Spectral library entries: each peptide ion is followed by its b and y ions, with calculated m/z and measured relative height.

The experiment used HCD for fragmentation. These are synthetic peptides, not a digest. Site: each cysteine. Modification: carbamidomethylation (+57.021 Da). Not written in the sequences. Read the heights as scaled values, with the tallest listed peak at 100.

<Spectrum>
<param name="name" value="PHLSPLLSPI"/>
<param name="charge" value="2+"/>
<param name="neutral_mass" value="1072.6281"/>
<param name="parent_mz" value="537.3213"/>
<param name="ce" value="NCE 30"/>
<msms>
<peak productMz="132.102" int="4" annotation="y1+"/>
<peak productMz="229.155" int="100" annotation="y2+"/>
<peak productMz="235.119" int="8" annotation="b2+"/>
<peak productMz="316.187" int="18" annotation="y3+"/>
<peak productMz="348.203" int="3" annotation="b3+"/>
<peak productMz="423.248" int="1" annotation="b8++"/>
<peak productMz="435.235" int="8" annotation="b4+"/>
<peak productMz="471.774" int="2" annotation="b9++"/>
<peak productMz="645.372" int="9" annotation="b6+"/>
<peak productMz="758.456" int="13" annotation="b7+"/>
<peak productMz="845.488" int="28" annotation="b8+"/>
</msms>
</Spectrum>

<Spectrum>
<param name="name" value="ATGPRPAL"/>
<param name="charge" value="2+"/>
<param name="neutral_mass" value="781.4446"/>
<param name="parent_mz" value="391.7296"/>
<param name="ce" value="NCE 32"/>
<msms>
<peak productMz="132.102" int="9" annotation="y1+"/>
<peak productMz="173.092" int="12" annotation="b2+"/>
<peak productMz="203.139" int="1" annotation="y2+"/>
<peak productMz="277.176" int="9" annotation="y5++"/>
<peak productMz="300.192" int="10" annotation="y3+"/>
<peak productMz="456.293" int="5" annotation="y4+"/>
<peak productMz="483.267" int="2" annotation="b5+"/>
<peak productMz="553.346" int="28" annotation="y5+"/>
<peak productMz="580.320" int="4" annotation="b6+"/>
<peak productMz="610.367" int="100" annotation="y6+"/>
<peak productMz="651.357" int="3" annotation="b7+"/>
<peak productMz="711.415" int="14" annotation="y7+"/>
</msms>
</Spectrum>

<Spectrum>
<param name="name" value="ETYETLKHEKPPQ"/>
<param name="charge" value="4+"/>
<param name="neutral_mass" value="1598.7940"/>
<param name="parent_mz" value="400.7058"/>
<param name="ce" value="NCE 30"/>
<msms>
<peak productMz="147.076" int="51" annotation="y1+"/>
<peak productMz="231.098" int="10" annotation="b2+"/>
<peak productMz="244.129" int="30" annotation="y2+"/>
<peak productMz="341.182" int="100" annotation="y3+"/>
<peak productMz="359.873" int="9" annotation="y9+++"/>
<peak productMz="368.193" int="34" annotation="y6++"/>
<peak productMz="394.161" int="6" annotation="b3+"/>
<peak productMz="402.887" int="6" annotation="y10+++"/>
<peak productMz="432.240" int="37" annotation="y7++"/>
<peak productMz="457.242" int="52" annotation="y11+++"/>
<peak productMz="469.277" int="21" annotation="y4+"/>
<peak productMz="488.782" int="30" annotation="y8++"/>
<peak productMz="539.306" int="99" annotation="y9++"/>
<peak productMz="598.320" int="22" annotation="y5+"/>
<peak productMz="603.828" int="97" annotation="y10++"/>
<peak productMz="685.359" int="17" annotation="y11++"/>
<peak productMz="735.378" int="26" annotation="y6+"/>
</msms>
</Spectrum>